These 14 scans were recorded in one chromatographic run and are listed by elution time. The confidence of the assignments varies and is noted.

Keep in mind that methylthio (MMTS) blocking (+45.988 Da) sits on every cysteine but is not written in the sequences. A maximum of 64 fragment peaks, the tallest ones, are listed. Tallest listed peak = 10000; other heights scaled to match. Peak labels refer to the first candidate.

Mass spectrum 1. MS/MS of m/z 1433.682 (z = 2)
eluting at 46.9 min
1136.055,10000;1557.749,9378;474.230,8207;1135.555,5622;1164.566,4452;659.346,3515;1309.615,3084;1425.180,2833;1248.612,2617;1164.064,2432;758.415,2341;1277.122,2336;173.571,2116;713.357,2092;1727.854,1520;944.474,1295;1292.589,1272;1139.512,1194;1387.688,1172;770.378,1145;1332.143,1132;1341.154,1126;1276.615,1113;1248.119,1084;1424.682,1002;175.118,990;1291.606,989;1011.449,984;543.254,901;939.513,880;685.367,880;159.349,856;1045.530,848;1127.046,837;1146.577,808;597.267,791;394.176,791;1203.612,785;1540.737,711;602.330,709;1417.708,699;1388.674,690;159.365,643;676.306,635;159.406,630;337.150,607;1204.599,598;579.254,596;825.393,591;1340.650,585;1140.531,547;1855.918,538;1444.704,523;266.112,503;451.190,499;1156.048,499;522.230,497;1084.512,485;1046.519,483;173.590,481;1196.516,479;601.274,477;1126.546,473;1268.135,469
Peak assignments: 175.118 (y1), 451.190 (b5-H2O), 474.230 (y4), 522.230 (b6-H2O), 543.254 (int PP(ox)GFQ), 579.254 (b7-H2O), 597.267 (b7), 602.330 (y5), 659.346 (y6), 676.306 (b8-H2O), 758.415 (y7), 770.378 (y16-H2O^2), 944.474 (y9), 1011.449 (b11), 1045.530 (y10), 1126.546 (y23-H2O^2), 1127.046 (y23-NH3^2), 1135.555 (y23^2), 1136.055 (y23^2 isotope), 1139.512 (b12), 1146.577 (y11), 1164.064 (y24^2), 1164.566 (y24^2 isotope), 1196.516 (b13), 1203.612 (y12), 1248.119 (y26^2), 1248.612 (y26^2 isotope), 1276.615 (y27^2), 1277.122 (y27^2 isotope), 1291.606 (b14-H2O), 1292.589 (b14-NH3), 1309.615 (b14), 1332.143 (y28-NH3^2), 1340.650 (y28^2), 1341.154 (y28^2 isotope), 1387.688 (y14), 1424.682 (p-H2O^2), 1425.180 (p-NH3^2), 1444.704 (y15), 1540.737 (y16-NH3), 1557.749 (y16), 1727.854 (y18), 1855.918 (y19)
Proposed peptides:
* GEQGPAGPP(ox)GFQGLP(ox)GPSGTTGEVGKP(ox)GER	favoured, 75%

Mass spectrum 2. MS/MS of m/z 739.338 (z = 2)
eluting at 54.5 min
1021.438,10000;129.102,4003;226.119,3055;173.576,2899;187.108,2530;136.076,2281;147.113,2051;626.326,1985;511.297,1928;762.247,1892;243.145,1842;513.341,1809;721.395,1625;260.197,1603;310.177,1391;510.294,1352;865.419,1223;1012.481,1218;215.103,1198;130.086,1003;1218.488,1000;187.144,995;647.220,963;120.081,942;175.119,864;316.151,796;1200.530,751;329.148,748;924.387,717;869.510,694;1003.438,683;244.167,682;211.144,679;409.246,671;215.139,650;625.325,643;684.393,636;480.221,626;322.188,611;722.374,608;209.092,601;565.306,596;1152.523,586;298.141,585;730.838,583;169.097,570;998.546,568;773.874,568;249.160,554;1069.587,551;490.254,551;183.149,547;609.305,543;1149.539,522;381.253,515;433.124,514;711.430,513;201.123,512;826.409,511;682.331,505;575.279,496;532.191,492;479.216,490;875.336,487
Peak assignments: 129.102 (y1-H2O), 130.086 (y1-NH3), 147.113 (y1), 187.108 (a2), 215.103 (b2), 260.197 (y2), 329.148 (b3), 433.124 (int PGCE), 490.254 (y4), 532.191 (int PGCEV), 575.279 (y10^2), 647.220 (int PGCEVD), 730.838 (p-NH3^2), 924.387 (y8), 1003.438 (y9-H2O), 1021.438 (y9), 1149.539 (y10), 1218.488 (b11)
Proposed peptides:
* DVNKPGCEVDDLK	secure, 99%

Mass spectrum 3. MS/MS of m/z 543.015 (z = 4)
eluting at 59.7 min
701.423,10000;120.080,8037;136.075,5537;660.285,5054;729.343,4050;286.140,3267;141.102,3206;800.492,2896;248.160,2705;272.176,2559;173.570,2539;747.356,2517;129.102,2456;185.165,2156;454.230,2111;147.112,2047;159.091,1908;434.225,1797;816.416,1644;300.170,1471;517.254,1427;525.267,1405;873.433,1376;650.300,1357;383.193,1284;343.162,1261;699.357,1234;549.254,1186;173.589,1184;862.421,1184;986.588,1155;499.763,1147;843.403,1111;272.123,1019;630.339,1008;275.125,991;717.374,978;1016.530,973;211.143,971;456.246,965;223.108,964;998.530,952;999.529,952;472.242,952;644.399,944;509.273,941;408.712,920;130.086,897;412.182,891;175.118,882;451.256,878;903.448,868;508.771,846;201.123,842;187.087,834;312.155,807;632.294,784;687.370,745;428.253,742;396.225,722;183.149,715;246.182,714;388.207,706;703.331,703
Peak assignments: none
Proposed peptides: no reliable match

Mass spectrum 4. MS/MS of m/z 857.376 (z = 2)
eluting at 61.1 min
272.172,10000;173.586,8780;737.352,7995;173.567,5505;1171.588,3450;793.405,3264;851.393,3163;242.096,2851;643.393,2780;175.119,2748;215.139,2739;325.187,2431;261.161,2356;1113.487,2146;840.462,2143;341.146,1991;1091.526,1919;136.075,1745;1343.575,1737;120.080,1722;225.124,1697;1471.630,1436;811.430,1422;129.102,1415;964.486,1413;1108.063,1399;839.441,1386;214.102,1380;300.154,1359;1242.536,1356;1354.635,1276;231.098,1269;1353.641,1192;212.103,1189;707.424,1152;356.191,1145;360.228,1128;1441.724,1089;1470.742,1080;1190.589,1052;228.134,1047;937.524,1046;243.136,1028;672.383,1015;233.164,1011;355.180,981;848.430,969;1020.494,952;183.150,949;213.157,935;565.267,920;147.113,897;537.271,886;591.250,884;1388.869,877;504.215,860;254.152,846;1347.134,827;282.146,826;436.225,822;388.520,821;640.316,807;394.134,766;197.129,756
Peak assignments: 129.102 (y1-H2O), 136.075 (Imm-Y), 147.113 (y1), 215.139 (a2), 225.124 (b2-H2O), 243.136 (b2), 282.146 (b3-H2O), 300.154 (b3), 325.187 (int INP), 341.146 (int PQD), 504.215 (int PQDY), 591.250 (int PQDYS), 737.352 (y6), 851.393 (y7), 964.486 (y8), 1113.487 (y9), 1242.536 (y10), 1343.575 (y11), 1471.630 (y13)
Proposed peptides:
* ELGATECINPQDYSK	secure, 99%

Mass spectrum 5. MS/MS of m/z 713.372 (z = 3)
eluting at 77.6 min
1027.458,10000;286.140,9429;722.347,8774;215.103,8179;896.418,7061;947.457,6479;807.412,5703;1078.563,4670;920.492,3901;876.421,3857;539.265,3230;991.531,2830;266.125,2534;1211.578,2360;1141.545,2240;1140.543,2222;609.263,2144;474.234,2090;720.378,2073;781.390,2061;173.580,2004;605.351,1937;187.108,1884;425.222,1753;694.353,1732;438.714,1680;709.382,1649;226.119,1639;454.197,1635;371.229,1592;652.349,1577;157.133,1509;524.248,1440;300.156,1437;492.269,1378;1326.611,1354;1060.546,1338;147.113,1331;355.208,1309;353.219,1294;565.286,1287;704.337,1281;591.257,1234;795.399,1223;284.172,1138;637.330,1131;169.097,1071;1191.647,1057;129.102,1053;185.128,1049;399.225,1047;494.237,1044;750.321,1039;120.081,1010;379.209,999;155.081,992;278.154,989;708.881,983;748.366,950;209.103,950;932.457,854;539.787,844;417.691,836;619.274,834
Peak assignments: 129.102 (y1-H2O), 147.113 (y1), 155.081 (int PG), 157.133 (int AL-CO), 185.128 (int AL), 209.103 (int HA), 226.119 (int PGA), 266.125 (b3), 284.172 (y2), 355.208 (y3), 379.209 (b4), 438.714 (b9^2), 474.234 (b10^2), 492.269 (y4), 494.237 (b5), 539.787 (y10^2), 565.286 (b12-H2O^2), 591.257 (b6-H2O), 605.351 (y5), 609.263 (b6), 694.353 (a7), 704.337 (b7-H2O), 708.881 (y14^2), 709.382 (y14^2 isotope), 720.378 (y6), 722.347 (b7), 807.412 (y7), 876.421 (b9), 920.492 (y8), 947.457 (b10), 991.531 (y9), 1060.546 (b11), 1078.563 (y10), 1191.647 (y11)
Proposed peptides:
* AGHLDDLPGALSALSDLHAHK	secure, 99%

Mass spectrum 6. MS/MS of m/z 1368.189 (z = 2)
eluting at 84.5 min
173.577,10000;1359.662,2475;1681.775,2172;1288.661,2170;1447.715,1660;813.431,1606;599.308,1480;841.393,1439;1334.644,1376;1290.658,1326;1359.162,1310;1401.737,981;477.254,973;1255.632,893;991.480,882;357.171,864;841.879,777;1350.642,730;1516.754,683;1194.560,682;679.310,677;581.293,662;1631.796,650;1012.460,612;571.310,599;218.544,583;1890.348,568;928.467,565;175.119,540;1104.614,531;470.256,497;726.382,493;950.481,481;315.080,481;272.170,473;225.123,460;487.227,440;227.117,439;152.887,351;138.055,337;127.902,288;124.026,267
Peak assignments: 227.117 (y2), 357.171 (b4), 470.256 (b5), 477.254 (y4), 679.310 (y6), 726.382 (b8), 928.467 (b20-NH3^2), 950.481 (y9), 991.480 (b11), 1288.661 (y13), 1290.658 (b27^2), 1334.644 (b14), 1359.162 (p-H2O^2), 1359.662 (p-NH3^2), 1401.737 (y14), 1447.715 (b15), 1516.754 (y15), 1631.796 (y16)
Proposed peptides:
* VADALANAAGHLDDLPGALSALSDLHAH	probable, 90%

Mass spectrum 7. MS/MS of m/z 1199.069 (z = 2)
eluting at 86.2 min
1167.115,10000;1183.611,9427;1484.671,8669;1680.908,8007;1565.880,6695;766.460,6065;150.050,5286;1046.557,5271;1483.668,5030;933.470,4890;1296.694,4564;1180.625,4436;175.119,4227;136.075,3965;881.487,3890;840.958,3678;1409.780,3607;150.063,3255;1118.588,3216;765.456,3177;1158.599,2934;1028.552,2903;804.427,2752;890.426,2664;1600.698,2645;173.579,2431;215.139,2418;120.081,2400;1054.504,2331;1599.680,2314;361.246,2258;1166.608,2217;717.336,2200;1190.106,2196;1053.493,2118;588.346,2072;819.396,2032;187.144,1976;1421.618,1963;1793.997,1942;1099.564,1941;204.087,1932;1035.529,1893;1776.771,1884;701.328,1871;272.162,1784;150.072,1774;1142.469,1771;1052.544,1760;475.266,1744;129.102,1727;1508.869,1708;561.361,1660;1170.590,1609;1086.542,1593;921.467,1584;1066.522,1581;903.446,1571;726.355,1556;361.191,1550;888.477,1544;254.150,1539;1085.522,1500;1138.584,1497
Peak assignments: 136.075 (Imm-Y), 175.119 (y1), 254.150 (b3-H2O), 272.162 (b3), 819.396 (y7), 890.426 (y8), 1053.493 (y9), 1054.504 (y9 isotope), 1483.668 (y13), 1484.671 (y13 isotope)
Proposed peptides:
* AVTLQGNLDPCALYASEEEIGR isolated at M+2	probable, 90%

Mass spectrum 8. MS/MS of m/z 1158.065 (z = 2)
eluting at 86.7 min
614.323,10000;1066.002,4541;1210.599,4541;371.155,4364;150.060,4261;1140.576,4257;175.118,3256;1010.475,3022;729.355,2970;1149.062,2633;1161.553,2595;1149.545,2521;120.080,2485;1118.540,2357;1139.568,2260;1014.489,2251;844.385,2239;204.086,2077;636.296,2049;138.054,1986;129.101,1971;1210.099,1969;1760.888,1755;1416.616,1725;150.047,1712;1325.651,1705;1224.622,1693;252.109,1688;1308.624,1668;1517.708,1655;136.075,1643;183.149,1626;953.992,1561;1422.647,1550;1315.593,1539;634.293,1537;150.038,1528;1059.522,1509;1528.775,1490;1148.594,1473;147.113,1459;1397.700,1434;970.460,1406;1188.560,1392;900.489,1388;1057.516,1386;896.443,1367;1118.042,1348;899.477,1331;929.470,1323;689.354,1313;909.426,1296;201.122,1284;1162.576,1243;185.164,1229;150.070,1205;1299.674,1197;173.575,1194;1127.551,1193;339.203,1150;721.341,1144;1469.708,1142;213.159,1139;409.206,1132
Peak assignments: 120.080 (Imm-F), 175.118 (y1), 339.203 (b4), 371.155 (int PGTD), 614.323 (y6), 729.355 (y7), 844.385 (y8), 1014.489 (y10), 1057.516 (y20-NH3^2), 1066.002 (y20^2), 1149.062 (p-H2O^2), 1149.545 (p-NH3^2), 1161.553 (y11), 1308.624 (y12), 1422.647 (y13), 1760.888 (y16)
Proposed peptides:
* LAPGTDPIQNFFAVDN(deam)GPGLDR	secure, 99%

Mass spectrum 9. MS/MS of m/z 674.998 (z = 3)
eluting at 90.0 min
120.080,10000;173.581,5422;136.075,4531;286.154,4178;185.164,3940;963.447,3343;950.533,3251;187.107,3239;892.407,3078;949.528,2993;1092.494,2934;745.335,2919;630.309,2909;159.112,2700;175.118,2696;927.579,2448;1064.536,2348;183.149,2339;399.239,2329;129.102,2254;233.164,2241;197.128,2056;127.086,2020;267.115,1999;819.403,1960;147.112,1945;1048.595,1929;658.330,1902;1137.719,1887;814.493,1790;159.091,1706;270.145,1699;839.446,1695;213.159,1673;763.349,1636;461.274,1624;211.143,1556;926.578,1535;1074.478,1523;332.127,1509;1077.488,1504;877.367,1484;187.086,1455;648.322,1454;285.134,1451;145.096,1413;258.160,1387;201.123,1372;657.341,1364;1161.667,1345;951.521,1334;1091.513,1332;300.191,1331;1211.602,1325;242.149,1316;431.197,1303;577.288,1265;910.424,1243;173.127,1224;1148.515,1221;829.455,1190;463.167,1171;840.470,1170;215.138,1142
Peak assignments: none
Proposed peptides: unknown

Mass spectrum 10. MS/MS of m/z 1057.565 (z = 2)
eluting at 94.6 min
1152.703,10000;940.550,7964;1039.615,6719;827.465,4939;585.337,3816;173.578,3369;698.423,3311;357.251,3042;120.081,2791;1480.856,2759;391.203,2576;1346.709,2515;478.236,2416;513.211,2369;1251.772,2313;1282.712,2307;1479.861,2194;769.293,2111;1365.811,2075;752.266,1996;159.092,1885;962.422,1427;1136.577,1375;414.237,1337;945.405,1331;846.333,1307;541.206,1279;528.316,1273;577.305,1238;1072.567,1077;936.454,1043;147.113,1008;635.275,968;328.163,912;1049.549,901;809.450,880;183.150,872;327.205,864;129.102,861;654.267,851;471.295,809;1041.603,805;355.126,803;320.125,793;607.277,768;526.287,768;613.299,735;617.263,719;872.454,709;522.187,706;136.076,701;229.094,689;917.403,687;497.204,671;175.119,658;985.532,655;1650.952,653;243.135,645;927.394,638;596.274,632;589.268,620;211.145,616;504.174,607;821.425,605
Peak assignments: 120.081 (Imm-F), 129.102 (y1-H2O), 147.113 (y1), 183.150 (int PL-CO), 211.145 (int PL), 229.094 (int NN), 243.135 (int IE), 320.125 (int FN(deam)G), 327.205 (int NVL), 328.163 (int NNV), 357.251 (y3), 471.295 (y4), 504.174 (b5-H2O), 522.187 (b5), 528.316 (y5), 585.337 (y6), 607.277 (a6), 617.263 (b6-H2O), 635.275 (b6), 698.423 (y7), 809.450 (y8-H2O), 827.465 (y8), 846.333 (b8-NH3), 940.550 (y9), 945.405 (b9-NH3), 962.422 (b9), 1039.615 (y10), 1152.703 (y11), 1251.772 (y12), 1365.811 (y13), 1479.861 (y14), 1480.856 (y14 isotope)
Proposed peptides:
* SDFN(deam)GLNNVLVIELGGNPLK	probable, 85%

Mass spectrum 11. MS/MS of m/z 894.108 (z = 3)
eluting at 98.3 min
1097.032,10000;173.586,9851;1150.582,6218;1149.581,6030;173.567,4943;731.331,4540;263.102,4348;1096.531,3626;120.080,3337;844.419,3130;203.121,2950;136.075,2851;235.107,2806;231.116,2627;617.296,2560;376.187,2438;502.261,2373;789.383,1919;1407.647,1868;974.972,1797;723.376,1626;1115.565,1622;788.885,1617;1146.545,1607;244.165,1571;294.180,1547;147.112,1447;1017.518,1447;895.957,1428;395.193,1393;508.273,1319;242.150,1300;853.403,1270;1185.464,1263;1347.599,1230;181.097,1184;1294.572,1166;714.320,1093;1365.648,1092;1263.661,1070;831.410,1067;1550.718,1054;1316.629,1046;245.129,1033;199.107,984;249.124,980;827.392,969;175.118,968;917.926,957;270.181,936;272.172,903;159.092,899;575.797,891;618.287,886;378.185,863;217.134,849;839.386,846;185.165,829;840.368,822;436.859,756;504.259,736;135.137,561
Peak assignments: 120.080 (Imm-F), 175.118 (y1), 235.107 (a2), 263.102 (b2), 272.172 (y2), 376.187 (b3), 502.261 (y8^2), 731.331 (y12-H2O^2), 788.885 (y13^2), 789.383 (y13^2 isotope), 853.403 (y14^2), 917.926 (y15^2), 1096.531 (y18^2), 1115.565 (y9-NH3)
Proposed peptides:
* DFLLPFLEEPMDTEADLQ(deam)FRPR	favoured, 80%

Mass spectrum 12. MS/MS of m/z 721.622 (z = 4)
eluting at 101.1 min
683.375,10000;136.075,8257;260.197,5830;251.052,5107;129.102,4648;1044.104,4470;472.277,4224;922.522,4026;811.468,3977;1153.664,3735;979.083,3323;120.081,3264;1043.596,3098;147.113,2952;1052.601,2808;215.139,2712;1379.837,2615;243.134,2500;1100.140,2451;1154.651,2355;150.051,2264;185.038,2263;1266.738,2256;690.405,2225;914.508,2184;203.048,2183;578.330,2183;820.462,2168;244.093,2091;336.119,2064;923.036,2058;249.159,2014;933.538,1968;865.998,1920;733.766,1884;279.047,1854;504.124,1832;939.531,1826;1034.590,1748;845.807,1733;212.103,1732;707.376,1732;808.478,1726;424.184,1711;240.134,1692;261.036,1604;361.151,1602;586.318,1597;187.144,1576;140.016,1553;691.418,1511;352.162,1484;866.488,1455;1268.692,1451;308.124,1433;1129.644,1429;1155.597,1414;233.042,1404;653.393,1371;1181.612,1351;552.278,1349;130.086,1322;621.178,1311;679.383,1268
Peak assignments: 129.102 (y1-H2O), 130.086 (y1-NH3), 136.075 (Imm-Y), 147.113 (y1), 187.144 (int LT-CO), 212.103 (int PN), 215.139 (int LT), 243.134 (int LE), 244.093 (int AN(deam)G), 251.052 (a2), 260.197 (y2), 261.036 (b2-H2O), 279.047 (b2), 336.119 (int N(deam)GY), 352.162 (int DHV), 424.184 (int PNPD), 472.277 (y4), 504.124 (b5-H2O), 586.318 (y5), 683.375 (y6), 690.405 (y12^2), 733.766 (y19^3), 808.478 (y14^2), 811.468 (y7), 865.998 (y15^2), 922.522 (y16^2), 939.531 (y8), 979.083 (y17^2), 1034.590 (y9-H2O), 1043.596 (y18^2), 1044.104 (y18^2 isotope), 1052.601 (y9), 1100.140 (y19^2), 1153.664 (y10), 1266.738 (y11), 1379.837 (y12)
Proposed peptides:
* ECAN(deam)GYLELLDHVLLTLQKPNPDLK	probable, 85%

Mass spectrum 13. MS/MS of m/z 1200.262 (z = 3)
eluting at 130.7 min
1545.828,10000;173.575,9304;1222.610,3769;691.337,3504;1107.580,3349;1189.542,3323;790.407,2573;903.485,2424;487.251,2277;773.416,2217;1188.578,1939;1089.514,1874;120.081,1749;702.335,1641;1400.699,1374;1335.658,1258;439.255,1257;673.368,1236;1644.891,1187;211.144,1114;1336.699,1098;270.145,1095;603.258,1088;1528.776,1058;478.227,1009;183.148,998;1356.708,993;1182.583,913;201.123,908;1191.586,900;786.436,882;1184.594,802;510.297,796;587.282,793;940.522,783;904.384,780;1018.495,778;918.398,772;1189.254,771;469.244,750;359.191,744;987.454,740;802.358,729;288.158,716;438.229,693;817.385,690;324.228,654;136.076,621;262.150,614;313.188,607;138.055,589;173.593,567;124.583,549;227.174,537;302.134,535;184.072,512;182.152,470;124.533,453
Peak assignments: 120.081 (Imm-F), 183.148 (int PL-CO), 201.123 (int SL), 211.144 (int PL), 227.174 (int LL), 262.150 (y2), 270.145 (b3-H2O), 288.158 (b3), 302.134 (int VSD), 313.188 (int LAQ), 324.228 (int PLL), 359.191 (b4), 439.255 (int PLLD), 469.244 (b5-H2O), 478.227 (y4), 487.251 (b5), 691.337 (y6), 702.335 (int PQMM(ox)VV), 773.416 (y14^2), 790.407 (y7), 903.485 (y8), 1089.514 (b10), 1107.580 (y10), 1188.578 (b11), 1222.610 (y11), 1528.776 (y14-NH3), 1545.828 (y14), 1644.891 (y15)
Proposed peptides:
* SSLAQPQMM(ox)VVSDVADMFVPLLDGFLVNVSESR isolated at M+1	uncertain, 40%
* SSLAQPQM(ox)MVVSDVADMFVPLLDGFLVNVSESR isolated at M+1	outside chance, 35%
* SSLAQP(ox)QMMVVSDVADMFVPLLDGFLVNVSESR isolated at M+1	outside chance, 15%
The doubt is over which residue is modified.

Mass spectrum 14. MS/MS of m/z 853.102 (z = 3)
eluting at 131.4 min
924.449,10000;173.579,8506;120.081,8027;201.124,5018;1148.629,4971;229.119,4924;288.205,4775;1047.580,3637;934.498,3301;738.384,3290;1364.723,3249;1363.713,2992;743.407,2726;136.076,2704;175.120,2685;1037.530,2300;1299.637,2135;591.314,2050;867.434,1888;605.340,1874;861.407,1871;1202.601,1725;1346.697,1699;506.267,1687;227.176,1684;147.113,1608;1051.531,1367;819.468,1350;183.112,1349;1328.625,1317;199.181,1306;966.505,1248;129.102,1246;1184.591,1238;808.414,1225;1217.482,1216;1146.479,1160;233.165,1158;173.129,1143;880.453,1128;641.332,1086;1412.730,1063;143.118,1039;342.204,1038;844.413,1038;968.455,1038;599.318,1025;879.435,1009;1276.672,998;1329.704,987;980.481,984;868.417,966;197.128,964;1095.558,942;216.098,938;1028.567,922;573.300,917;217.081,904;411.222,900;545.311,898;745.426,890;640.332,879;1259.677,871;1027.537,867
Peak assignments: 120.081 (Imm-F), 136.076 (Imm-Y), 143.118 (a2), 175.120 (y1), 288.205 (y2), 342.204 (int DIL), 545.311 (a6), 573.300 (b6), 591.314 (y5), 738.384 (y6), 867.434 (y7), 924.449 (y8), 1037.530 (y9), 1184.591 (y10), 1299.637 (y11), 1412.730 (y12)
Proposed peptides:
* GLPYAATIEDILDFLGEFSTDIR isolated at M+1	secure, 99%

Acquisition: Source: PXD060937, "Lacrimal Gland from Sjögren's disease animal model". Sample species: Mus musculus. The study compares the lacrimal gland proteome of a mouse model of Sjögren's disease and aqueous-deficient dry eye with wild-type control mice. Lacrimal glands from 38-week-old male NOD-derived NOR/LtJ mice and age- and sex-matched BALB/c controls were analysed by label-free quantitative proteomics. Sample conditions: material: lacrimal gland; strain: NOR/LtJ (NOD-derived); health: Sjögren's disease model (dry eye); time: 38 weeks of age; extract: urea lysate, S-Trap tryptic digest. Digestion enzyme: trypsin. The fragmentation method was HCD, and the measurements were made on Orbitrap Fusion ETD.